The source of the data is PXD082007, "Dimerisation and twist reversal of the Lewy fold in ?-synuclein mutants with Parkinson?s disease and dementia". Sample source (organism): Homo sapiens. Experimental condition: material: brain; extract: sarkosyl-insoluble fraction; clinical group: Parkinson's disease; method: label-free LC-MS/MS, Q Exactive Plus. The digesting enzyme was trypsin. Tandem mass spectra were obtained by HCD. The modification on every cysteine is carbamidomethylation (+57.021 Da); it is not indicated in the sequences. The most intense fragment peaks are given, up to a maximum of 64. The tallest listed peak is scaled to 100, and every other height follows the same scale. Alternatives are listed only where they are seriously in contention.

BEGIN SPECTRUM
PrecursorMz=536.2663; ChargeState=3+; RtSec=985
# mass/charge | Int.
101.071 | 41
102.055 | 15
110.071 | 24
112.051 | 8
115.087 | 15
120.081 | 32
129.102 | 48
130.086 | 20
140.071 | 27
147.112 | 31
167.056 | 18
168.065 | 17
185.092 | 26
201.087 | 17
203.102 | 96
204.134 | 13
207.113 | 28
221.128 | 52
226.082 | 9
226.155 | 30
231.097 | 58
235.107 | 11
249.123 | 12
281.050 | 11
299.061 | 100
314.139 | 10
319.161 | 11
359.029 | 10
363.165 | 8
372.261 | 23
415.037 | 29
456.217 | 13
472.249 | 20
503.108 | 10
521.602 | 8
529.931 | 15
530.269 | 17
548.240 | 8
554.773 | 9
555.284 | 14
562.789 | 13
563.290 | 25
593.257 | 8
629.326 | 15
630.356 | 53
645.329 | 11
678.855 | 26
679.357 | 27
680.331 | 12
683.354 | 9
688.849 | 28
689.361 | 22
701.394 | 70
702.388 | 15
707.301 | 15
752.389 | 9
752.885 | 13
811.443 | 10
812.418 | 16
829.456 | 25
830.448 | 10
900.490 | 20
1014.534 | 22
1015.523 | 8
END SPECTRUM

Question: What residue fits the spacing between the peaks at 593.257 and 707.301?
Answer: With a residue mass of 114.043, asparagine (N) matches the gap of 114.044.

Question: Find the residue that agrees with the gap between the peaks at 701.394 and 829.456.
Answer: A residue mass of 128.059, that of glutamine (Q), matches the observed gap of 128.062.

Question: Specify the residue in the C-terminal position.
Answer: Lysine, K.

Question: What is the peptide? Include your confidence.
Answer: {"TESFQNAQAGSNPKK": 0.99}

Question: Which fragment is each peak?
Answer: y1+ at 147.112 | y3+ at 372.261 | y6+ at 630.356 | y7+ at 701.394 | y8+ at 829.456 | y9+ at 900.490 | y10+ at 1014.534 | y12++ at 645.329 | y13++ at 688.849 | b2+ at 231.097 | b5+ at 593.257 | b6+ at 707.301 | y1-H2O+ at 129.102 | y1-NH3+ at 130.086 | y8-H2O+ at 811.443 | y8-NH3+ at 812.418 | y11-H2O++ at 562.789 | y11-NH3++ at 563.290 | y13-NH3++ at 680.331 | a2+ at 203.102 | internal SF-CO at 207.113 | internal PK at 226.155 | internal SF at 235.107 | internal SFQ at 363.165 | immonium Q at 101.071 | immonium E at 102.055 | immonium F at 120.081

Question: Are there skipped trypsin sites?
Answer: 1 skipped, after K14.

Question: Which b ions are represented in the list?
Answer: b2, b5 and b6.